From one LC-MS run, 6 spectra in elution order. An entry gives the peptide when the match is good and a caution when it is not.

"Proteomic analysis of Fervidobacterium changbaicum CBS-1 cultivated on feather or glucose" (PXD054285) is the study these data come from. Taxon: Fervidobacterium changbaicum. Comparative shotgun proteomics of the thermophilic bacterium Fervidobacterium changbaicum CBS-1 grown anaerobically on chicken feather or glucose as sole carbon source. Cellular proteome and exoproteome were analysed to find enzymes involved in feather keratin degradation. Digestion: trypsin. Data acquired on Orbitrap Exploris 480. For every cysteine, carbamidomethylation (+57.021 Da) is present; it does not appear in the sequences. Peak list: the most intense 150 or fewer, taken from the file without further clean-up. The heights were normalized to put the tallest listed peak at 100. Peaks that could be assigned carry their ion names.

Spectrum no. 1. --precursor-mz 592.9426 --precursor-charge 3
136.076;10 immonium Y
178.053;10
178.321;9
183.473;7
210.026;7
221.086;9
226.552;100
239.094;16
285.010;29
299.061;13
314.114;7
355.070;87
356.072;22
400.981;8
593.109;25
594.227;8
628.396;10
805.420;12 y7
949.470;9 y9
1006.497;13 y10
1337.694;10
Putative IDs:
1. VM[Oxidation]NHSWGGSGYSHTLK: 60%
2. something unlisted: 40%

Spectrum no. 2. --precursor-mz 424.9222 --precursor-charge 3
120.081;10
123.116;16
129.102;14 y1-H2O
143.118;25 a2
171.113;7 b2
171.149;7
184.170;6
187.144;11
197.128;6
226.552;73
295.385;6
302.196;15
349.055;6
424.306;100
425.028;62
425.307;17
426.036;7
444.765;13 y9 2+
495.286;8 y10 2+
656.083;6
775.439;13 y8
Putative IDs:
1. AVITIGGKETVGK: 90%
Modifications: none
Error: -0.1 ppm
Explained intensity: 19%

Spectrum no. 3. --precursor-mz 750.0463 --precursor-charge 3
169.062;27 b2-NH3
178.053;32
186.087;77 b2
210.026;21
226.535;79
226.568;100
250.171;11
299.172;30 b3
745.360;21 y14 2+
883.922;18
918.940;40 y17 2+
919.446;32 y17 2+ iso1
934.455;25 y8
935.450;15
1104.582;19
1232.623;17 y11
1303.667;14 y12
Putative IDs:
1. GQLIAFEGEAQGLGTTQDREK: 90%
Modifications: none
Error: +1.7 ppm
Explained intensity: 49%
From protein: Band 7 domain-containing protein (CBS1_01350, A0ABX5QQV8)

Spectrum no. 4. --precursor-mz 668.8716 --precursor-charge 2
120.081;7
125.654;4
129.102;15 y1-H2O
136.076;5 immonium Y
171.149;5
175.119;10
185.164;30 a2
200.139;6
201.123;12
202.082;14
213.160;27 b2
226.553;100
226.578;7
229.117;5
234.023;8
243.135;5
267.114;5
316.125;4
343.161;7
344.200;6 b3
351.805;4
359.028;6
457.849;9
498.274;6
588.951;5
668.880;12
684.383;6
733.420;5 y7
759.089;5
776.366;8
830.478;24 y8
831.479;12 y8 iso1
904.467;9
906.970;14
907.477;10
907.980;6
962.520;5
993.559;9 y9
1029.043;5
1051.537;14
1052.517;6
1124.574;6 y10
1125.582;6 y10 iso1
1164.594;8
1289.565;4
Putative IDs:
1. IVMYPAGLTMLK: 90%
Modifications: none
Error: -0.6 ppm
Explained intensity: 30%
From protein: Sugar ABC transporter substrate-binding protein (CBS1_02555, A0ABX5QQX7)

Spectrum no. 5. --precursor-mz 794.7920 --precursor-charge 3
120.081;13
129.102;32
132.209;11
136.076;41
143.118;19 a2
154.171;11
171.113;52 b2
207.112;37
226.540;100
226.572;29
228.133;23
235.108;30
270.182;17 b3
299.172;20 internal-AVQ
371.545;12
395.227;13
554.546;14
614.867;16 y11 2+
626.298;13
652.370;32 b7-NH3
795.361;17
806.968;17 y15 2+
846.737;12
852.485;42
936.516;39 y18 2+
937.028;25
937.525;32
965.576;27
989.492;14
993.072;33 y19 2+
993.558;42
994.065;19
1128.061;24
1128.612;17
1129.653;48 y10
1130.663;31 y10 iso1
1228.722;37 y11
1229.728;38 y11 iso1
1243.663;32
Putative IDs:
1. VAVQLGTTGDLVVSEIKGIEVVR: 90%
Modifications: none
Error: +0.5 ppm
Explained intensity: 37%

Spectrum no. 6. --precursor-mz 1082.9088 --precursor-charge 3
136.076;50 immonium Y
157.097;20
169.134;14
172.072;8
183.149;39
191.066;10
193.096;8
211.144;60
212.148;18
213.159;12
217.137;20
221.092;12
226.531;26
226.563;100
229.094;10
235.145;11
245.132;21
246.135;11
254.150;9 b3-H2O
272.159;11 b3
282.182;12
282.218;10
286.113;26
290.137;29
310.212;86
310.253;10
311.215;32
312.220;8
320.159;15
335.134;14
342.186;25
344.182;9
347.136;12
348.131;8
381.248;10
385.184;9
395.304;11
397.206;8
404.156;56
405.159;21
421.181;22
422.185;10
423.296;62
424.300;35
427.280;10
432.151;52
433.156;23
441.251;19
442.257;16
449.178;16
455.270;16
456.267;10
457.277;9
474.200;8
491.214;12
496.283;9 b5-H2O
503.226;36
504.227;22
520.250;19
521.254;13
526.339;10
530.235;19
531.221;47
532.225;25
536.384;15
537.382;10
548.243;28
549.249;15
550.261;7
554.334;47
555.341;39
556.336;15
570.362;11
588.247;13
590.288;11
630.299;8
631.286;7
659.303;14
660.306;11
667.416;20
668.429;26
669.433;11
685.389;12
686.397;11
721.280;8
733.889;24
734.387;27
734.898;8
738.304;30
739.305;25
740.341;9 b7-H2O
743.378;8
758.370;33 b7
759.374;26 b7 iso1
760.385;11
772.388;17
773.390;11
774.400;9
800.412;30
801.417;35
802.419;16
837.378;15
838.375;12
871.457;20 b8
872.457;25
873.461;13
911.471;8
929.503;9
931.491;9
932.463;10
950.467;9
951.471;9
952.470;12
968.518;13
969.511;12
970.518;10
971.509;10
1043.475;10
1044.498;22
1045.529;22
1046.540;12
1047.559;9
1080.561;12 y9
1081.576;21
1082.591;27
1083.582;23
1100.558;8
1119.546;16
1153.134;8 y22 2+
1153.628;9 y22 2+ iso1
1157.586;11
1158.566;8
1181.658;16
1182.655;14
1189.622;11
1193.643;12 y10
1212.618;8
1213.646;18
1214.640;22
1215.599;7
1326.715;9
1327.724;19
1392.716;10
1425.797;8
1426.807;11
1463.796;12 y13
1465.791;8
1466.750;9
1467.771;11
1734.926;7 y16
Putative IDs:
1. VATLEEDLAGLSDVVTGLAAQIGDTDYLLRK: 60%
2. something unlisted: 40%